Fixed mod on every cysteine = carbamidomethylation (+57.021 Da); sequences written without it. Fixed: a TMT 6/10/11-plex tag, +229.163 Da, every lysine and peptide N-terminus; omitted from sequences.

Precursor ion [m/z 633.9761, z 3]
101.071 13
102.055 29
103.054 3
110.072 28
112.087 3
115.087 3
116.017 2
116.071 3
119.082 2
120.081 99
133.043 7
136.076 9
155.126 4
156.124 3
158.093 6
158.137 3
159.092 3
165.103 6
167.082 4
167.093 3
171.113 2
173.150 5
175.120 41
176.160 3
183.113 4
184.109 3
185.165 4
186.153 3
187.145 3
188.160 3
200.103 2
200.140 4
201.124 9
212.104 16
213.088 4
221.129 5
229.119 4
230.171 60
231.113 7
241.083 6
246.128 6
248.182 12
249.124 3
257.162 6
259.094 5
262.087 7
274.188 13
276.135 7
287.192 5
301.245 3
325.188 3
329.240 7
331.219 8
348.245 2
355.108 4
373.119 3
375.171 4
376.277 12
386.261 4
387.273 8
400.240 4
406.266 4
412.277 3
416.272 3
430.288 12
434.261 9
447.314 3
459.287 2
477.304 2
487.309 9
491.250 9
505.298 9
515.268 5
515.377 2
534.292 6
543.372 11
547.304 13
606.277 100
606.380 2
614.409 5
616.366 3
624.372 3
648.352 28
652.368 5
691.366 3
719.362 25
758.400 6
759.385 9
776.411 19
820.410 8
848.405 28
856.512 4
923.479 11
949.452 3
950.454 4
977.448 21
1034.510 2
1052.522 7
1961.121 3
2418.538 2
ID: TCDLEEFQTCLVR (99%)
Chemical formula: C77[13C]4H131N20[15N]O27S2; Cleavages seen: 12 of 12; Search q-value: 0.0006; From protein: Zinc phosphodiesterase ELAC protein 2 (ELAC2, Q9BQ52); Position in protein: 631-643; Residues the ladder does not order: none
Matched peaks: {"y1": 175.120, "y2": 274.188, "y3": 387.273, "y4": 547.304, "y5": 648.352, "y6": 776.411, "y7": 923.479, "y8": 1052.522, "b1": 331.219, "b2": 491.250, "b3": 606.277, "b4": 719.362, "b5": 848.405, "b6": 977.448, "y1-NH3": 158.093, "y2-NH3": 257.162, "y6-H2O": 758.400, "y6-NH3": 759.385, "y8-H2O": 1034.510, "a4": 691.366, "a5": 820.410, "a6": 949.452, "internal DL-CO": 201.124, "internal DL": 229.119, "internal EE-H2O": 241.083, "internal EE": 259.094, "internal TC": 262.087, "internal FQ": 276.135, "internal TCL": 375.171, "imm. Q": 101.071, "imm. E": 102.055, "imm. R-NH3": 112.087, "imm. F": 120.081, "imm. C(cam)": 133.043, "intact tag": 230.171}

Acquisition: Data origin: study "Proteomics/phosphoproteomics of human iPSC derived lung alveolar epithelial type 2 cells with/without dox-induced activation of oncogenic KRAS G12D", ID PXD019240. The sample comes from Homo sapiens. Recorded for this sample: strain: iPSC line with NKX2-1 GFP and SFTPC tdTomato reporters; material: iPSC-derived alveolar epithelial type 2 cells; genotype: doxycycline-inducible KRAS G12D in AAVS1; extract: whole proteome; tmt mix: doxycycline vs vehicle. Proteins were subjected to digestion with trypsin. MS used: Q Exactive HF-X. Multiply charged fragments may be listed at their singly charged m/z, since the data were charge-deconvoluted.